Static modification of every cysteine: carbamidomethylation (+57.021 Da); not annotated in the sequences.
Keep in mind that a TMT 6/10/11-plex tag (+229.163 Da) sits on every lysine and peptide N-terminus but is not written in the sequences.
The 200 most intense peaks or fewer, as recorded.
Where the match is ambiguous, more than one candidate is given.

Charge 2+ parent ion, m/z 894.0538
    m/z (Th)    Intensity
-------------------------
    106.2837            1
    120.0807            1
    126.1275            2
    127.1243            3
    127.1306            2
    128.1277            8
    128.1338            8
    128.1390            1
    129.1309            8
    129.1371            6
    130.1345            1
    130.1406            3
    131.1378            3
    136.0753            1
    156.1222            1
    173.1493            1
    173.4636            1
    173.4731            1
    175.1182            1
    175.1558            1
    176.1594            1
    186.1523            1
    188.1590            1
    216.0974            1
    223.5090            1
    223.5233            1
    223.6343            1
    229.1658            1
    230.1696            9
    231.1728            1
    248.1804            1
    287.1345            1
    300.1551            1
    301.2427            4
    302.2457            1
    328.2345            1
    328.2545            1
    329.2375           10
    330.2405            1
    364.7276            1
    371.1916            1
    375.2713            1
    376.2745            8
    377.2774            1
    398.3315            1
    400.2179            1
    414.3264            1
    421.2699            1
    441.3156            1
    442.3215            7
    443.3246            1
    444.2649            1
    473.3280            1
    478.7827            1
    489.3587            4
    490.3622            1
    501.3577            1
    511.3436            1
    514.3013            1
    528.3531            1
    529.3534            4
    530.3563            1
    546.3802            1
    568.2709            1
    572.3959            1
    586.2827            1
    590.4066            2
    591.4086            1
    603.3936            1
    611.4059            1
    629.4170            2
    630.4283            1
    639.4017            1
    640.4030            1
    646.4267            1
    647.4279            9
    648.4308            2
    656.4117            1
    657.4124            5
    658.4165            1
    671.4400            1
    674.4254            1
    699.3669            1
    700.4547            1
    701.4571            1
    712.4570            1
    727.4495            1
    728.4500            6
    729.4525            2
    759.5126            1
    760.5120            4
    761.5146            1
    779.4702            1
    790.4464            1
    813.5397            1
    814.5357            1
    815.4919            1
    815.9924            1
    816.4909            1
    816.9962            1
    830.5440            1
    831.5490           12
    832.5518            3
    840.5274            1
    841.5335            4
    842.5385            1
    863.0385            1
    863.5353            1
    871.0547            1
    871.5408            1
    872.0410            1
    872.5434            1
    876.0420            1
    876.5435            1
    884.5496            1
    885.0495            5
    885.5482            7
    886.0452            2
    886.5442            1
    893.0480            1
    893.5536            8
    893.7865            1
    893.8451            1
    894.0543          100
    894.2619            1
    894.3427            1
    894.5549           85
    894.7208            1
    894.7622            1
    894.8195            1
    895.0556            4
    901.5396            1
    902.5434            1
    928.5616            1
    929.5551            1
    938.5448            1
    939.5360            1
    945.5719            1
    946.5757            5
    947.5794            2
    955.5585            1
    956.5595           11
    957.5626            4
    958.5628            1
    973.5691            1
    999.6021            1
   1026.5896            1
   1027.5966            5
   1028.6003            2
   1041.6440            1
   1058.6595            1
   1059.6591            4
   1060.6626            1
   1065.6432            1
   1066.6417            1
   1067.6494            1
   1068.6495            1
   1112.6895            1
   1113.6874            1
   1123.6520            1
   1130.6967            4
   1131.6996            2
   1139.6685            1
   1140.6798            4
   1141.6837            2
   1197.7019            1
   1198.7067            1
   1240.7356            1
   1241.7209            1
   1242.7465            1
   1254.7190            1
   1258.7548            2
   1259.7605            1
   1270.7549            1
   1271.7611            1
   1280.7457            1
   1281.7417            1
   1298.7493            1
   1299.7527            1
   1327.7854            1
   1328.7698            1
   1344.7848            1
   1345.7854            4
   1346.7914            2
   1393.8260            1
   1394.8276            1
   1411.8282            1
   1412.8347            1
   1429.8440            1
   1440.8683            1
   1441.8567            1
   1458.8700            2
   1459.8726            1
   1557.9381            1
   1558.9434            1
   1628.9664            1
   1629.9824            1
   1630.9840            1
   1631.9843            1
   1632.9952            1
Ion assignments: y1 (376.2745), y2 (489.3587), y3 (590.4066), y4 (647.4279), y5 (760.5120), y6 (831.5490), y7 (946.5757), y8 (1059.6591), y9 (1130.6967), y10 (1258.7548), y11 (1345.7854), y12 (1458.8700), b1 (329.2375), b2 (442.3215), b3 (529.3534), b4 (657.4124), b5 (728.4500), b6 (841.5335), b7 (956.5595), b8 (1027.5966), b9 (1140.6798), b10 (1197.7019), b11 (1298.7493), b12 (1411.8282), y3-H2O (572.3959), y4-H2O (629.4170), y6-H2O (813.5397), y7-H2O (928.5616), y8-H2O (1041.6440), y9-H2O (1112.6895), y10-H2O (1240.7356), y10-NH3 (1241.7209), y11-H2O (1327.7854), y11-NH3 (1328.7698), y12-H2O (1440.8683), b3-H2O (511.3436), b4-H2O (639.4017), b7-H2O (938.5448), b7-NH3 (939.5360), b9-NH3 (1123.6520), b11-H2O (1280.7457), b12-H2O (1393.8260), a1 (301.2427), a2 (414.3264), a3 (501.3577), a5 (700.4547), a8 (999.6021), a11 (1270.7549), p-H2O++ (885.0495), p-NH3++ (885.5482), p++ (894.0543), int(SQ) (216.0974), int(SQA) (287.1345), int(ALD) (300.1551), int(ALDA) (371.1916), int(LSQA) (400.2179), cleaved tag (230.1696), reporter (126.1275), reporter (127.1243), reporter (127.1306), reporter (128.1277), reporter (128.1338), reporter (128.1390), reporter (129.1309), reporter (129.1371), reporter (130.1345), reporter (130.1406), reporter (131.1378), cleaved tag isotope (231.1728), a1 isotope (302.2457), b1 isotope (330.2405), y1 isotope (377.2774), b2 isotope (443.3246), y2 isotope (490.3622), b3 isotope (530.3563), y3 isotope (591.4086), b4-H2O isotope (640.4030), y4 isotope (648.4308), b4 isotope (658.4165), a5 isotope (701.4571), b5 isotope (729.4525), y5 isotope (761.5146), y6-H2O isotope (814.5357), y6 isotope (832.5518), b6 isotope (842.5385), p-NH3++ isotope (886.0452), p-NH3++ 2nd isotope (886.5442), p++ isotope (894.5549), y7 isotope (947.5794), b7 isotope (957.5626), b7 2nd isotope (958.5628), b8 isotope (1028.6003), y8 isotope (1060.6626), y9-H2O isotope (1113.6874), y9 isotope (1131.6996), b9 isotope (1141.6837), b10 isotope (1198.7067), y10 isotope (1259.7605), a11 isotope (1271.7611), b11-H2O isotope (1281.7417), b11 isotope (1299.7527), y11 isotope (1346.7914), b12-H2O isotope (1394.8276), b12 isotope (1412.8347), y12 isotope (1459.8726)
Best match: VLSQALDALGTLK
Reliability: very strong, 99%
Modified residues: only the fixed ones | Theoretical neutral mass: 1786.0970 Da | Bonds covered: 12 of 12 | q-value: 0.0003 | Source protein: Aminopeptidase (CTHT_0020550, G0S3C8) | Protein positions: 608-620 | Protein's organism: Chaetomium thermophilum | Neutral mass: 1786.093 Da

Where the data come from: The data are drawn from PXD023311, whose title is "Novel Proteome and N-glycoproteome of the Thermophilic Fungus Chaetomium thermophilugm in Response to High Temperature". The biological source of the sample is Thermochaetoides thermophila. The sample: strain: CGMCC 3.17990; material: mycelium; medium: CCM medium; time: 3 days growth; temperature: 30, 50 and 55 °C mixed in one TMT set; fraction: 8. Proteins were subjected to digestion with trypsin. Peptides were fragmented with HCD and the spectra were recorded on Q Exactive Plus.